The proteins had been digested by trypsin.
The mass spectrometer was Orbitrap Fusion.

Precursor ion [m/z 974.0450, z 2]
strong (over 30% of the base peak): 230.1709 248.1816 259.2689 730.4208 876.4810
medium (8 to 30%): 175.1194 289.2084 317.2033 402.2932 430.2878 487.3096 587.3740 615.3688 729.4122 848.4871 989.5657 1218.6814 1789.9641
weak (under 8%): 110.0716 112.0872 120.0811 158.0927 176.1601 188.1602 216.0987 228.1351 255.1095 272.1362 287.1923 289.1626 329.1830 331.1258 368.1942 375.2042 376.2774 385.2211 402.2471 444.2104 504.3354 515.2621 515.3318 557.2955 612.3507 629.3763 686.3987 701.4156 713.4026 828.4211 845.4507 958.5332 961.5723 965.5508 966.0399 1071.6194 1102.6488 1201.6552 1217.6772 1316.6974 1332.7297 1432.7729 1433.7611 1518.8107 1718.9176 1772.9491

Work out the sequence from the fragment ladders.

The precursor appears at m/z 974.0450 with charge 2+; its neutral mass is 1946.075 Da.

y series, read from the C-terminus, starting from water plus a proton (19.018):
y1 175.1194: +156.1016 = R
y2 289.1626: +114.0432 = N
y3 402.2471: +113.0845 = L/I
y4 515.3318: +113.0847 = L/I
y5 629.3763: +114.0445 = N
y6 730.4208: +101.0445 = T
y7 845.4507: +115.0299 = D
y8 958.5332: +113.0825 = L/I
y9 1071.6194: +113.0862 = L/I
y10 1218.6814: +147.0620 = F
y11 1332.7297: +114.0483 = N
MH+ minus the last y ion: 614.35 = residues left unassigned

From the N-terminus, the b series, with one proton (1.007) as its origin:
b1 317.2033: +316.1960 = S with the terminal +229.16
b2 430.2878: +113.0845 = L/I
b3 487.3096: +57.0218 = G
b4 615.3688: +128.0592 = Q
b5 729.4122: +114.0434 = N
b6 876.4810: +147.0688 = F
b7 989.5657: +113.0847 = L/I
b8 1102.6488: +113.0831 = L/I
b9 1217.6772: +115.0284 = D
b11 1432.7729: +215.0957 = possibly N + T, or Q + S

The peptide (tmt)-SLGQNFLIDTNILNR is the match, with a theoretical mass of 1946.079 Da. These steps cannot tell L from I.

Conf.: 0.99
Ions assigned:
- y1, 175.12
- y2, 289.16
- y3, 402.25
- y4, 515.33
- y5, 629.38
- y6, 730.42
- y7, 845.45
- y8, 958.53
- y9, 1071.62
- y10, 1218.68
- y11, 1332.73
- b1, 317.20
- b2, 430.29
- b3, 487.31
- b4, 615.37
- b5, 729.41
- b6, 876.48
- b7, 989.57
- b8, 1102.65
- b9, 1217.68
- b11, 1432.77
- y1-NH3, 158.09
- y2-NH3, 272.14
- y3-NH3, 385.22
- y5-NH3, 612.35
- y6-NH3, 713.40
- y7-NH3, 828.42
- y10-NH3, 1201.66
- a1, 289.21
- a2, 402.29
- a4, 587.37
- a5, 701.42
- a6, 848.49
- a7, 961.57
- TN internal, 216.10
- NI internal, 228.14
- TNI internal, 329.18
- DTN internal, 331.13
- NFL internal, 375.20
- IDTN internal, 444.21
- Imm-R-NH3, 112.09
- Imm-F, 120.08
- whole tag, 230.17